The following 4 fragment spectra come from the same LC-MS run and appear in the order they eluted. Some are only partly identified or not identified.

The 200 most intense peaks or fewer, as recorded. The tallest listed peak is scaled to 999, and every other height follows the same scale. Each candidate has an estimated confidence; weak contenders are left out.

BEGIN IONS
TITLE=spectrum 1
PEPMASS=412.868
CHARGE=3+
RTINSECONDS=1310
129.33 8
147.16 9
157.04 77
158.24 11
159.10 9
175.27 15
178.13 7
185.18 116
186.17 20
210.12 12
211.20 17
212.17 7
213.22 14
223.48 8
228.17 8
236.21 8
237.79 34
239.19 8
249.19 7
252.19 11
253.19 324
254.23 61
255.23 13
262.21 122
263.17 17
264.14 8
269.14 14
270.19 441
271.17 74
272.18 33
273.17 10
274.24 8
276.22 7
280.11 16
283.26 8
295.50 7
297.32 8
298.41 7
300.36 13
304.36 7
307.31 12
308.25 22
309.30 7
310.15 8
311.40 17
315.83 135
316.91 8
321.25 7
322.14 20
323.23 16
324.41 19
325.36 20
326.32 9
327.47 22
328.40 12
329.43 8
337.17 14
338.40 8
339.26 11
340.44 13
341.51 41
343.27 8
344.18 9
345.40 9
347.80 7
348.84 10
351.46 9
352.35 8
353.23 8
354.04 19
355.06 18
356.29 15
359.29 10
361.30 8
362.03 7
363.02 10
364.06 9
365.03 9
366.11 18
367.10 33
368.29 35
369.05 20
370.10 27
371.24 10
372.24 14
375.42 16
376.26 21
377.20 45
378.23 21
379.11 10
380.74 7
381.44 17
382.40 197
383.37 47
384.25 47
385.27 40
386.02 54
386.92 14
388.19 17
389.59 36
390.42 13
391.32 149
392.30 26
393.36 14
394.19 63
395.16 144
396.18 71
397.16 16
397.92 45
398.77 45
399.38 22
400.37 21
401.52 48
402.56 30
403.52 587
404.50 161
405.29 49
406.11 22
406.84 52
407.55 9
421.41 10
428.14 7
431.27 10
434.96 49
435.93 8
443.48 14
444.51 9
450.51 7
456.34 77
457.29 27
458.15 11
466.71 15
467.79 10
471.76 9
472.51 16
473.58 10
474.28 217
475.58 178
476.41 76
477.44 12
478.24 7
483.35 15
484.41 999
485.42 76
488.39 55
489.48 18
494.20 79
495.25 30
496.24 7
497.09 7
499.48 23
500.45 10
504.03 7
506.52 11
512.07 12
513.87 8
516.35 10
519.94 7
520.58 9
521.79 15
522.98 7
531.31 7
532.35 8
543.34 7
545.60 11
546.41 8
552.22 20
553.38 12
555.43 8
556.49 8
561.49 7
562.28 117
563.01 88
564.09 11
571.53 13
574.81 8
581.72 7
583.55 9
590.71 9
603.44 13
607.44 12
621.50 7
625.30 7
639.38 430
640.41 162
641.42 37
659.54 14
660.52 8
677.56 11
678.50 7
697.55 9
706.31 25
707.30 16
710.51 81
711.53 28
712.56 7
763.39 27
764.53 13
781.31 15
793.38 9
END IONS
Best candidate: IRWC(+47.98)RPDSR
Confidence: 0.85
Other possibilities: something else, probability 0.15
Calculated mass: 1235.5829 Da
Explained intensity: 38%
Fragment ions: 237.79 (y4^2+) | 253.19 (b2-17) | 262.21 (y2) | 270.19 (b2) | 315.83 (y5^2+) | 377.20 (y3) | 382.40 (b5^2+ or y6-18^2+) | 391.32 (y6^2+) | 456.34 (b3) | 457.29 (b3 iso1) | 474.28 (y4) | 475.58 (y7-18^2+ or y7-17^2+) | 484.41 (y7^2+) | 562.28 (y8^2+)

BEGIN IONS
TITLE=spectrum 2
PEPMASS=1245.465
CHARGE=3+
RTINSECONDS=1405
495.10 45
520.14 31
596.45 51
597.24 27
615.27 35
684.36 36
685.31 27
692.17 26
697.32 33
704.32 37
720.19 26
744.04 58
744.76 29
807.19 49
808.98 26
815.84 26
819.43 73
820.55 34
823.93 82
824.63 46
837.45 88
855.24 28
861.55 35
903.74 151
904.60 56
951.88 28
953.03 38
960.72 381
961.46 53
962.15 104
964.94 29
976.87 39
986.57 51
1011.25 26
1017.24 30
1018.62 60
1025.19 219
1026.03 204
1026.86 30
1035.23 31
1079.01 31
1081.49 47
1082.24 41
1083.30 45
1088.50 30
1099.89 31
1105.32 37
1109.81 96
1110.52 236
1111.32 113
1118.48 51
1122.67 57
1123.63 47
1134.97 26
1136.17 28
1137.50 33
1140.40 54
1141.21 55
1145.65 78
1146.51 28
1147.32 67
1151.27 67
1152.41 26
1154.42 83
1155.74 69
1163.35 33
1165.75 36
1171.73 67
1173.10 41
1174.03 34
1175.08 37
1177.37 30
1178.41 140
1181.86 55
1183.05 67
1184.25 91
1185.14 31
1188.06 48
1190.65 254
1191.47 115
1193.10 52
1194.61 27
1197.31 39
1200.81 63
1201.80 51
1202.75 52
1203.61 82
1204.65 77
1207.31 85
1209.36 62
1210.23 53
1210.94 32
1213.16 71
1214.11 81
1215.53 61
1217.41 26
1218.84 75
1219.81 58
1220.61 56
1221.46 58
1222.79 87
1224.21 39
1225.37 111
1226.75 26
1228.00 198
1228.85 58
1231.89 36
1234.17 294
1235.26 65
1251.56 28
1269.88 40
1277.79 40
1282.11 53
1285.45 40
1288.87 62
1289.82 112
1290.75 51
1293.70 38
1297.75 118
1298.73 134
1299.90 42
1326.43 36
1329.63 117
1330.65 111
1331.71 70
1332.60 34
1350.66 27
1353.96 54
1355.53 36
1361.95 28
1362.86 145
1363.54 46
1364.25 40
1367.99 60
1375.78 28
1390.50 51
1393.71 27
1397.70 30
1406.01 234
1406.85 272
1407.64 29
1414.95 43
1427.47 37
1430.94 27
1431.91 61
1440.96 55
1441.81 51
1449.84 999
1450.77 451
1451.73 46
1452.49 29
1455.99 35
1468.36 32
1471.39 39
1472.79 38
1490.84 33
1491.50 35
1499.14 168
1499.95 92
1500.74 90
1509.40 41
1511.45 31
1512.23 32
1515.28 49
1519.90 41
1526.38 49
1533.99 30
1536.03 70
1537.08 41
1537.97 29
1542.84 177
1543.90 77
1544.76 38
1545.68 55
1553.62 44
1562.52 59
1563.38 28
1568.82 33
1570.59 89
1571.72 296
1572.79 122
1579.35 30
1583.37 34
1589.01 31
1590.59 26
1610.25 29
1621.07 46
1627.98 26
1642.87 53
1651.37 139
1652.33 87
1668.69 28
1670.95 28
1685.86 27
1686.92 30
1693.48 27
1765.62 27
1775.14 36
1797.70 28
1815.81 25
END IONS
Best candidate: VSSC(+57.02)C(+57.02)GSVSSEQSC(+57.02)GLENC(+57.02)C(+57.02)RPSC(+57.02)C(+57.02)Q(+0.98)TTC(+57.02)C(+57.02)R
Confidence: 0.60
Other possibilities: VSSC(+57.02)C(+57.02)GSVSSEQSC(+57.02)GLEN(+0.98)C(+57.02)C(+57.02)RPSC(+57.02)C(+57.02)QTTC(+57.02)C(+57.02)R, probability 0.25; something else, probability 0.15
Positional isomers that this scan does not fully resolve.
Fragment ions for the first candidate: 495.10 (y3) | 697.32 (y5) | 823.93 (y12^2+) | 837.45 (b8) | 903.74 (y13^2+) | 960.72 (y14^2+ or y23-18^3+) | 1025.19 (y15^2+) | 1110.52 (y17^2+) | 1140.40 (b11) | 1154.42 (y28^3+) | 1190.65 (y18^2+) | 1234.17 (y19^2+) | 1355.53 (b13) | 1362.86 (y21^2+) | 1406.01 (y22^2+) | 1449.84 (y23^2+) | 1499.14 (y24^2+) | 1542.84 (y25^2+) | 1651.37 (y27^2+)

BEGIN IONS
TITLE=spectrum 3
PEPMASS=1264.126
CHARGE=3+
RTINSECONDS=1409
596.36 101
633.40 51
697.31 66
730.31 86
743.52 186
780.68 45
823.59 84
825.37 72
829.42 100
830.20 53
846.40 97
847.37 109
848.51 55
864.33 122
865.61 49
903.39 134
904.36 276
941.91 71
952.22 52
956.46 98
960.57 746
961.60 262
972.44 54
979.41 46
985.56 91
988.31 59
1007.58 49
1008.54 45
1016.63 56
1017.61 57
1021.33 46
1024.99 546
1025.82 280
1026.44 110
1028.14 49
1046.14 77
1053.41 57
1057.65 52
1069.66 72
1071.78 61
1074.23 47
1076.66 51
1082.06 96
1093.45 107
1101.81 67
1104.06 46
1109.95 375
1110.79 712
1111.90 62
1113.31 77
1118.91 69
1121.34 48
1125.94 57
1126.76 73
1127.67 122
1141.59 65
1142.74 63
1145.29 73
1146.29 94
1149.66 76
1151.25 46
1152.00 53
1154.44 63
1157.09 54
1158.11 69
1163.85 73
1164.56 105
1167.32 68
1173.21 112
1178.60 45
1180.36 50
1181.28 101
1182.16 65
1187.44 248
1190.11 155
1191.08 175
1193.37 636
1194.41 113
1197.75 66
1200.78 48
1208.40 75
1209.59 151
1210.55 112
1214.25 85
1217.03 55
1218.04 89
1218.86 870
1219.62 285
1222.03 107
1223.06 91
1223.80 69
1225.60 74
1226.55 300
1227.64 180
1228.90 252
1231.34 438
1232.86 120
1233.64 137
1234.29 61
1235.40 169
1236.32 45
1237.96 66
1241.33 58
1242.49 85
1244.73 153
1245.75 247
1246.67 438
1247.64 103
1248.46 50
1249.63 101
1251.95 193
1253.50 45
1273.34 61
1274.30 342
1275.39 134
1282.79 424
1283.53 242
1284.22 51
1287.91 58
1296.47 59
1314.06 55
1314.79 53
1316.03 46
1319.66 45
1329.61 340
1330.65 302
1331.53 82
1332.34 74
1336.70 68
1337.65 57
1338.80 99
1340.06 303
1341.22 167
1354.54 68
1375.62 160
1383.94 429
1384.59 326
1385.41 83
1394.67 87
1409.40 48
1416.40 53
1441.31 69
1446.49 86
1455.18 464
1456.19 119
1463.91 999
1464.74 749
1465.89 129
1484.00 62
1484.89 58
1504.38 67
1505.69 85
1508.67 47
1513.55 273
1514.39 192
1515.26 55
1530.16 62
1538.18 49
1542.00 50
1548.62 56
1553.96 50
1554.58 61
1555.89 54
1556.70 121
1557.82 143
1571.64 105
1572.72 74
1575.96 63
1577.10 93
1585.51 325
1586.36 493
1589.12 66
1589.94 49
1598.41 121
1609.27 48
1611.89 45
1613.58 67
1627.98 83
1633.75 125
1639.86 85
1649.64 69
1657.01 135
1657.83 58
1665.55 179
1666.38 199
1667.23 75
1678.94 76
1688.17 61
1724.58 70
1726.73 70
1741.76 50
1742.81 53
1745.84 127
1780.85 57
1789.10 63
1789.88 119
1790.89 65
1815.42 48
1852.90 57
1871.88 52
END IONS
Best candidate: VNSC(+57.02)C(+57.02)GSVC(+57.02)SDQGC(+57.02)GLEN(+0.98)C(+57.02)C(+57.02)RPSC(+57.02)C(+57.02)QTTC(+57.02)C(+57.02)R
Confidence: 0.60
Other possibilities: VNSC(+57.02)C(+57.02)GSVC(+57.02)SDQGC(+57.02)GLENC(+57.02)C(+57.02)RPSC(+57.02)C(+57.02)Q(+0.98)TTC(+57.02)C(+57.02)R, probability 0.15; VNSC(+57.02)C(+57.02)GSVC(+57.02)SDQ(+0.98)GC(+57.02)GLENC(+57.02)C(+57.02)RPSC(+57.02)C(+57.02)QTTC(+57.02)C(+57.02)R, probability 0.10; something else, probability 0.15
Positional isomers that this scan does not fully resolve.
Fragment ions for the first candidate: 596.36 (y4) | 697.31 (y5) | 743.52 (y11^2+) | 823.59 (y12^2+) | 825.37 (y6) | 846.40 (b8-18) | 847.37 (b8-17) | 848.51 (b8-17 iso1) | 864.33 (b8) | 903.39 (y13^2+) | 985.56 (y7) | 1082.06 (y16^2+) | 1093.45 (b10-18) | 1110.79 (y17^2+ or y27^3+) | 1193.37 (y29^3+) | 1218.86 (y19^2+) | 1226.55 (b11) | 1227.64 (b11 iso1) | 1231.34 (b21^2+ or y30^3+) | 1282.79 (y20^2+) | 1329.61 (y10) | 1330.65 (y10 iso1) | 1354.54 (b12) | 1383.94 (y22^2+) | 1463.91 (y23^2+) | 1513.55 (y24^2+) | 1571.64 (b14) | 1572.72 (b14 iso1) | 1585.51 (y26^2+) | 1598.41 (b27^2+) | 1665.55 (y27^2+) | 1741.76 (b16) | 1742.81 (b16 iso1) | 1745.84 (y28^2+)

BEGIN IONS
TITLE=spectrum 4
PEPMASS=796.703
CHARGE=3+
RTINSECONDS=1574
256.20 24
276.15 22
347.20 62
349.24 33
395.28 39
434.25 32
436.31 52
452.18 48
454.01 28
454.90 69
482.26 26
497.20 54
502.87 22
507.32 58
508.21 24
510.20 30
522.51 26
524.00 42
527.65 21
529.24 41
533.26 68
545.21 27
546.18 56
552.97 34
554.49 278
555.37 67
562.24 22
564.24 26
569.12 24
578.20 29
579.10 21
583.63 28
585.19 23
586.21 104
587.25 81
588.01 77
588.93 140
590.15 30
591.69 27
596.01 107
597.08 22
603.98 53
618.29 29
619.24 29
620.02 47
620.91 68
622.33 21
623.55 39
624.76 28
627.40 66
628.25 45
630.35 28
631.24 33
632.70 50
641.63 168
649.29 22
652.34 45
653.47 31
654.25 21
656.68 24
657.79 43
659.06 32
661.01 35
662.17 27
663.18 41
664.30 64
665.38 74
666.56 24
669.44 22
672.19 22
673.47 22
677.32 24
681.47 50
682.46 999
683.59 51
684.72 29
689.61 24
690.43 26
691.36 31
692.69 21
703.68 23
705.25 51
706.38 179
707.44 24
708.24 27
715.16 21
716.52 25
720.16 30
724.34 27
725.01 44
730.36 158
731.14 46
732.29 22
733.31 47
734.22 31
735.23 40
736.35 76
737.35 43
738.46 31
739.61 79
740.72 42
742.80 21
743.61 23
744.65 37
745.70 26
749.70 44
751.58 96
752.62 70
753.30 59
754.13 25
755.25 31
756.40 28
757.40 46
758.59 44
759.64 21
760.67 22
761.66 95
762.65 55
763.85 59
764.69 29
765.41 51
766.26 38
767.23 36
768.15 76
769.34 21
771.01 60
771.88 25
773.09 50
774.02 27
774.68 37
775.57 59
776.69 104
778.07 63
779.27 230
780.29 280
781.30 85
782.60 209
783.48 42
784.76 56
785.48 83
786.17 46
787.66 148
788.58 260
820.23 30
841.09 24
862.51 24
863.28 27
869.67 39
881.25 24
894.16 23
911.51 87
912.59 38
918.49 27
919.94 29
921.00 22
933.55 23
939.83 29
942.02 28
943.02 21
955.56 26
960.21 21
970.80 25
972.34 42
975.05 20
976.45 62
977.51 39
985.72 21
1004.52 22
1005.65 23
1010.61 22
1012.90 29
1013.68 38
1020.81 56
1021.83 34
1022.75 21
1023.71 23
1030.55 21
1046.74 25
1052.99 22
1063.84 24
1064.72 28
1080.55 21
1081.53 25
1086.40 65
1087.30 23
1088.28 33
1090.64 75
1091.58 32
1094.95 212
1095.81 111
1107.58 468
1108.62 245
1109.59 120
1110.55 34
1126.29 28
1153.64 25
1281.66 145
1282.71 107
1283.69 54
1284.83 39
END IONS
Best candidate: TVYC(+57.02)KPIC(+57.02)C(+57.02)VPVC(+57.02)SR(+0.98)ASSSR
Confidence: 0.90
Other possibilities: none close
Calculated mass: 2387.0854 Da
Explained intensity: 17%
Fragment ions: 349.24 (y3) | 436.31 (y4) | 554.49 (y10^2+) | 641.63 (b10^2+) | 652.34 (b5) | 730.36 (y18^3+ or b12-18^2+) | 751.58 (y7) | 862.51 (b7) | 911.51 (y8) | 912.59 (y8 iso1) | 1094.95 (y18^2+) | 1107.58 (y10 or b19^2+) | 1281.66 (b10) | 1282.71 (b10 iso1)

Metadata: The sample originates from Homo sapiens. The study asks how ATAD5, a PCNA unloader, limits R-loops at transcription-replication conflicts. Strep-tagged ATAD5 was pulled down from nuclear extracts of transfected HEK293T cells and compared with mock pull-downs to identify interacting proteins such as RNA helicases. Recorded for this sample: strain: HEK293T; material: nuclear extract; extract: Strep-Tactin pull-down. The protease used was trypsin. Fragment spectra were generated by CID and measured on Orbitrap Fusion Lumos. Fragments were measured at unit resolution, so match them within 0.5 m/z.